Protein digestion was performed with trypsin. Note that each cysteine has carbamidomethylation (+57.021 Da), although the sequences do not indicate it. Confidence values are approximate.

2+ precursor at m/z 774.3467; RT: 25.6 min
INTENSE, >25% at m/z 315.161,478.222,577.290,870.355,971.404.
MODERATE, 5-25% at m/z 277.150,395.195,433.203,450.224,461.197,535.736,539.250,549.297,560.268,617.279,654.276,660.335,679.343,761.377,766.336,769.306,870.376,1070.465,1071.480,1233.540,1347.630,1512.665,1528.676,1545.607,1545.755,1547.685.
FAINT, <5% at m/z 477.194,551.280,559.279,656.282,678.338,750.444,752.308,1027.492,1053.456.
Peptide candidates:
1. SNLYVTTDDGSYGR, probability 99%
Mods: none | Backbone bonds with an ion: 8 of 13 | Measured neutral mass: 1546.679 Da | Stretches of unproven order: S1-L3, G10-S11, Y12-R14
Fragment assignments: 971.404 (y9), 577.290 (b5), 478.222 (b4), 315.161 (b3), 870.355 (y8), 1547.685 (precursor), 769.306 (y7), 1233.540 (y11), 549.297 (a5), 1070.465 (y10), 461.197 (b4-NH3), 654.276 (y6), 539.250 (y5), 761.377 (b7-H2O), 560.268 (b5-NH3), 277.150 (internal LY), 617.279 (y11++), 395.195 (y3), 535.736 (y10++), 660.335 (b6-H2O), 678.338 (b6), 477.194 (y9-H2O++), 559.279 (b5-H2O), 1053.456 (y10-NH3)